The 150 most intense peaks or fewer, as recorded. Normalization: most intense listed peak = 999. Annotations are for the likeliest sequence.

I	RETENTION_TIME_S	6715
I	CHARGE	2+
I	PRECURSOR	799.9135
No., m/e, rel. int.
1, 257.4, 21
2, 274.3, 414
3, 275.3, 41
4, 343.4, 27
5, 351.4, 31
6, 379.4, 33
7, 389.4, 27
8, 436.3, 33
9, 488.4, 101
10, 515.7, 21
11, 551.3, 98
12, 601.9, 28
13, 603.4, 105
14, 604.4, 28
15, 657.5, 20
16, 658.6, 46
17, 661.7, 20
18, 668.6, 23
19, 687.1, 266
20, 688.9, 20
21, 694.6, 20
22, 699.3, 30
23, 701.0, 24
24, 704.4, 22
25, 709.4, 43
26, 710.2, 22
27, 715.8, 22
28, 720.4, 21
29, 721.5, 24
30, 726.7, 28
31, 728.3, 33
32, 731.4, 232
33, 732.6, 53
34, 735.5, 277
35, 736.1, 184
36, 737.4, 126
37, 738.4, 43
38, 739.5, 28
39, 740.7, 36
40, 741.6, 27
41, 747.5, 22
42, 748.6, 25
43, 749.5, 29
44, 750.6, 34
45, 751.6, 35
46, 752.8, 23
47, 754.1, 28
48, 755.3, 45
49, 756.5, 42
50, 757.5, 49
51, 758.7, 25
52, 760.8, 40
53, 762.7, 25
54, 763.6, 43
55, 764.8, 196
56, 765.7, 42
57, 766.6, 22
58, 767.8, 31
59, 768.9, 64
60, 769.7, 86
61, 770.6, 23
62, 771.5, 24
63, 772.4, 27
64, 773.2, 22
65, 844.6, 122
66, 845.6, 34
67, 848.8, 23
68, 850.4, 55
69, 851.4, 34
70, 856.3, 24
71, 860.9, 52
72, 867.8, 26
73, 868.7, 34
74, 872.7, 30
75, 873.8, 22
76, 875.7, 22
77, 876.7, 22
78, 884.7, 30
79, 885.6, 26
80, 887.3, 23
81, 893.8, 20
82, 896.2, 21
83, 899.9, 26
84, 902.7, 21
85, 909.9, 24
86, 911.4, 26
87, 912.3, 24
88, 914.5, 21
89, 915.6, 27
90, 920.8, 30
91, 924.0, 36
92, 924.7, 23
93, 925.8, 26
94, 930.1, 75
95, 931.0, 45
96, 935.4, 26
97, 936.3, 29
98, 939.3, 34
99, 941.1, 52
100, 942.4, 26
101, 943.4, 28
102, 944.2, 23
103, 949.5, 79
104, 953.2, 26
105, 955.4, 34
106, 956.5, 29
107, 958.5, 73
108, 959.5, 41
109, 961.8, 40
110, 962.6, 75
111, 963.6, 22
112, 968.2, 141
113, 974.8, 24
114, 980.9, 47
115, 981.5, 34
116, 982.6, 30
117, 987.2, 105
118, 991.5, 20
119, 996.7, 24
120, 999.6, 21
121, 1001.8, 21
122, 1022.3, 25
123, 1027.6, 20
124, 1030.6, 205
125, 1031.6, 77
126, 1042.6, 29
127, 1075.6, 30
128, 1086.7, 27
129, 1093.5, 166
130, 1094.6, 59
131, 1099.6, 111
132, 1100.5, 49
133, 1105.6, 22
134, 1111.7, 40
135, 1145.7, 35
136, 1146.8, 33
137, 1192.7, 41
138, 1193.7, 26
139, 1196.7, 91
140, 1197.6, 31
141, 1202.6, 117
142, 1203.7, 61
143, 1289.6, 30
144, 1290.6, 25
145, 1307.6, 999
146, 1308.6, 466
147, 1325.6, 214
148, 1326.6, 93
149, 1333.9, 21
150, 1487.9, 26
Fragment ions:
- y2 +VR, 274.3
- y4 +VD, 488.4
- y5 +D, 603.4
- y6 +K, 731.4
- y7 +L, 844.6
- y8 +W, 1030.6
- y9 +D, 1145.7
- y10 +G, 1202.6
- y12(2+) +GL, 687.1
- y13(2+) +P, 735.5
- b10, 1111.7
- b12 +VD, 1325.6
- b5-H2O, 436.3
- b6-H2O, 551.3
- b7-H2O, 737.4
- b8-H2O, 850.4
- b10-H2O, 1093.5
- b11-H2O, 1192.7
- b12-H2O, 1307.6
- y5 isotope, 604.4
- y6 isotope, 732.6
- b7-H2O isotope, 738.4
- y7 isotope, 845.6
- b8-H2O isotope, 851.4
- y8 isotope, 1031.6
- y10 isotope, 1203.7
- b12-H2O isotope, 1308.6
- b12 isotope, 1326.6
Candidate: EPGLGDWLKDVDVR
Probability correct: 0.99
Other possibilities: -
Molecular formula: C71H111N19O23
Monoisotopic mass: 1597.8100 Da
Matched intensity: 50%
Order taken from the database: G3-L4, V11-D12, V13-R14

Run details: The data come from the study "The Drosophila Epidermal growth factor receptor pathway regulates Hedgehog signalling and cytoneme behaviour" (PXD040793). Sample organism: Drosophila melanogaster. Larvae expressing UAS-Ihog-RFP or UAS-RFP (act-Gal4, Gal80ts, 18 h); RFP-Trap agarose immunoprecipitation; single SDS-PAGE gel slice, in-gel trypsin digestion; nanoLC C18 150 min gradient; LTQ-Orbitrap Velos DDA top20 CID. The sample: material: whole larvae; genotype: act-Gal4, Gal80ts > UAS-Ihog-RFP; treatment: RFP-Trap pull-down of Ihog-RFP; time: 18 h transgene expression; extract: RFP-Trap immunoprecipitate. The enzyme used for digestion was trypsin. Run on LTQ Orbitrap Velos, fragmented with CID. Fragments were measured at unit resolution, so match them within 0.5 m/z.